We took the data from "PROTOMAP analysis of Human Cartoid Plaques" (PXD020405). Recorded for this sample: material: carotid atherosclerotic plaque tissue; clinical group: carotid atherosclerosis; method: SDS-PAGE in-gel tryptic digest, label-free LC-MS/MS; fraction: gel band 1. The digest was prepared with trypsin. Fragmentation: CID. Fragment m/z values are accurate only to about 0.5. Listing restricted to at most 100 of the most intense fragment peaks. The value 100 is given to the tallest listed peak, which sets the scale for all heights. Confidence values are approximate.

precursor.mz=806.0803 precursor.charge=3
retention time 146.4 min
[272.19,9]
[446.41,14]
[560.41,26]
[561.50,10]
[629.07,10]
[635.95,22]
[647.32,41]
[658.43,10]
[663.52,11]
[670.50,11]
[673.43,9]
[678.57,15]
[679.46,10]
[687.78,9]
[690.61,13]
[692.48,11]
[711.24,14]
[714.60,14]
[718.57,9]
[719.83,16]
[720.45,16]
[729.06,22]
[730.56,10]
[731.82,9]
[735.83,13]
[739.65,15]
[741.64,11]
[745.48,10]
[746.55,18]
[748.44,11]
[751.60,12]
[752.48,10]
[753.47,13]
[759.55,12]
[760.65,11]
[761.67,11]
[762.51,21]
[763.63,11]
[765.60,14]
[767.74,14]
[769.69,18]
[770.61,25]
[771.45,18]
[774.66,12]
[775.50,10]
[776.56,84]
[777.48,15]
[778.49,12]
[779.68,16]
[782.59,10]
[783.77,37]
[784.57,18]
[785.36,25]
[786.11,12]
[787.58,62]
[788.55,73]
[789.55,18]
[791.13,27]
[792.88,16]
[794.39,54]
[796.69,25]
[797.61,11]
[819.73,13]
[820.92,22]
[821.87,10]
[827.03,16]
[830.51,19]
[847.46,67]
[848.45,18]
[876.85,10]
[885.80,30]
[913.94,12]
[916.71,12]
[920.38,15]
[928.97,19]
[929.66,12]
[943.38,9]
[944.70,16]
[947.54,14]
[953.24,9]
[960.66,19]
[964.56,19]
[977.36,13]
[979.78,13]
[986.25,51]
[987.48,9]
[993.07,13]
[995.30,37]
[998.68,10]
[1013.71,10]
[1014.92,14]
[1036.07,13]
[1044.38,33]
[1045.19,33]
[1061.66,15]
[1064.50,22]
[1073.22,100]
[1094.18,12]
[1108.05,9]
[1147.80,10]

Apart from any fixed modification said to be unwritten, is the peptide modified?
Yes, it bears propionamide on C19.

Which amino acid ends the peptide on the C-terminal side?
It is arginine (R).

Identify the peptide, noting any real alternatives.
MRDVVLSIVNDLTIAESNC(pam)PR (fairly confident, 90%)

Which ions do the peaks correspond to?
272.19 y2 | 446.41 y3 | 560.41 y4 | 561.50 y4+i | 647.32 y5 | 678.57 b12^2 | 714.60 b6 | 729.06 b13^2 | 776.56 y6 | 777.48 y6+i | 847.46 y7 | 848.45 y7+i | 885.80 b16^2 | 960.66 y8 | 986.25 b18^2 | 1013.71 b9 | 1061.66 y9 | 1073.22 b19^2

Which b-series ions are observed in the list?
b6, b9, b12, b13, b16, b18 and b19.

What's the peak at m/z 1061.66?
The signal at m/z 1061.66 corresponds to y9, namely the last 9 residues (TIAESNCPR), charge 1+.

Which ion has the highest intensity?
m/z 1073.22 represents b19^2, namely the first 19 residues (MRDVVLSIVNDLTIAESNC), charge 2+.